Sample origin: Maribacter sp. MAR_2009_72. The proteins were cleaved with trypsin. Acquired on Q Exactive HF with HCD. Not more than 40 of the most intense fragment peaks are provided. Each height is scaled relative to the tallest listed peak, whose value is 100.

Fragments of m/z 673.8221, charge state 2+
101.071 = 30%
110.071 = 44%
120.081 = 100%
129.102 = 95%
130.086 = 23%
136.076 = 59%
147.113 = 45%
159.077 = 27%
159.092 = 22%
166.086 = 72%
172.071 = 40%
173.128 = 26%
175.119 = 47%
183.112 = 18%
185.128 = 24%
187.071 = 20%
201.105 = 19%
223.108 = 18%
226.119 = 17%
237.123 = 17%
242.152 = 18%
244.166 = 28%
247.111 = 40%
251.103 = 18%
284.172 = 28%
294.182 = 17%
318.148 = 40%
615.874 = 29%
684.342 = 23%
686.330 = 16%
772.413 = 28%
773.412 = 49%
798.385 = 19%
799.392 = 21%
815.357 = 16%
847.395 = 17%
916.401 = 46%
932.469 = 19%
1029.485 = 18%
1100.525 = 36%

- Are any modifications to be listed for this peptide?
  Yes. Reportable: oxidation on M2.

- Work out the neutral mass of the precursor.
  The m/z less the proton mass (1.00728), all multiplied by 2, is 1345.630 Da.

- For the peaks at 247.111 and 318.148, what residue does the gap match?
  A gap of 71.037 fits alanine (A), residue mass 71.037.

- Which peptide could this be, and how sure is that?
  VM[Oxidation]AITSFGDDFK
Reliability: 90%

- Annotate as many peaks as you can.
  120.081 is imm. F, 129.102 is y1-H2O+, 130.086 is y1-NH3+, 147.113 is y1+, 183.112 is b2-CH4SO+, 247.111 is b2+, 294.182 is y2+, 318.148 is b3+, 815.357 is y7+, 916.401 is y8+, 1029.485 is y9+, 1100.525 is y10+

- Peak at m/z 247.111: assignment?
  The signal at m/z 247.111 corresponds to b2+, namely the first 2 residues (VM), charge 1+.

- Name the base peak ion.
  The ion imm. F accounts for m/z 120.081: the immonium ion of phenylalanine.

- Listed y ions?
  y1, y2, y7, y8, y9 and y10.